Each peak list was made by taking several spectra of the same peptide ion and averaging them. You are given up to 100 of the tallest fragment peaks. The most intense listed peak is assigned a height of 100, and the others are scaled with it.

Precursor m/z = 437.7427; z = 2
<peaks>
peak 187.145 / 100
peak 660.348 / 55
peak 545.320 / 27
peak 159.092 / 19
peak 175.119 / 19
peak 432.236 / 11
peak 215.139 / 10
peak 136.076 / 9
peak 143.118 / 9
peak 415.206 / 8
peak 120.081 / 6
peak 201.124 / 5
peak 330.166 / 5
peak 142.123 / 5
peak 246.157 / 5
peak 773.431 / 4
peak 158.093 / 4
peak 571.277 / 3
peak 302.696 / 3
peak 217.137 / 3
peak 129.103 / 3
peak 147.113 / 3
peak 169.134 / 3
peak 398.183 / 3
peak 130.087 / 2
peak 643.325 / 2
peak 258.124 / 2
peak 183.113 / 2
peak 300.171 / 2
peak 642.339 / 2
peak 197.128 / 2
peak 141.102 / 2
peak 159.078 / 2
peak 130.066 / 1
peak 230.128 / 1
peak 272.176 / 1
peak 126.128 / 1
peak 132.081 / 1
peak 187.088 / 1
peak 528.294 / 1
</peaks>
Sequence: TLDLWAR
Probability correct: 0.99
Modified residues: none
Calculated monoisotopic mass: 873.4709 Da
Explained intensity: 80%
Backbone bonds with an ion: 6 of 6
Order not fixed by the main ion series: none
Interpreted peaks: 187.145 a(2) | 660.348 y(5) | 545.320 y(4) | 159.092 imm W | 175.119 y(1) | 432.236 y(3) | 215.139 b(2) | 415.206 y(3)-NH3 | 330.166 b(3) | 246.157 y(2) | 773.431 y(6) | 158.093 y(1)-NH3 | 643.325 y(5)-NH3 | 258.124 int(WA) | 300.171 int(LW) | 642.339 y(5)-H2O | 197.128 b(2)-H2O | 230.128 int(WA-CO) | 272.176 int(LW-CO) | 528.294 y(4)-NH3

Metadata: Sample from Escherichia coli. Peptides were fragmented with HCD.